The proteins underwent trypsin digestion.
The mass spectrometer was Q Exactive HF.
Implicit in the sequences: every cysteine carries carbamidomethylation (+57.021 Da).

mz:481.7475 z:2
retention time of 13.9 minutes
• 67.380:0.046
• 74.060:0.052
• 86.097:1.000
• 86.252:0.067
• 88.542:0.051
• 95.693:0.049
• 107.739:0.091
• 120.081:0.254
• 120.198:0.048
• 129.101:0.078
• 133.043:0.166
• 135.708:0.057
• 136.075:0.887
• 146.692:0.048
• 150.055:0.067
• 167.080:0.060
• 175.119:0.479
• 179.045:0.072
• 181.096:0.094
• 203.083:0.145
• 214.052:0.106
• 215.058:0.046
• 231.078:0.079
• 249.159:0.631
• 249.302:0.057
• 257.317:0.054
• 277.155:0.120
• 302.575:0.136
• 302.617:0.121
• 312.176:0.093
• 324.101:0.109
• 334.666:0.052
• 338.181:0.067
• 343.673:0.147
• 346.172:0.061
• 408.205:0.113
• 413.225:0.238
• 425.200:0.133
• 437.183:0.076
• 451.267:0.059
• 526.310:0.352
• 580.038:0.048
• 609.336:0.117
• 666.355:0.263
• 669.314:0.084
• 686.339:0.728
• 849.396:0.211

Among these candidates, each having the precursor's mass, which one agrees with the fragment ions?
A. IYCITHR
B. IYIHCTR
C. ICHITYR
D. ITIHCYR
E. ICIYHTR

Answer: A, IYCITHR.

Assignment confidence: 0.99
Annotated peaks: {"imm(T)": 74.060, "imm(L/I)": 86.097, "imm(C(cam))": 133.043, "imm(Y)": 136.075, "y1": 175.119, "a2": 249.159, "b2": 277.155, "y2": 312.176, "int. YC": 324.101, "y5-H2O++": 334.666, "y5++": 343.673, "y3": 413.225, "y6++": 425.200, "b3": 437.183, "y4": 526.310, "y5-NH3": 669.314, "y5": 686.339, "y6": 849.396}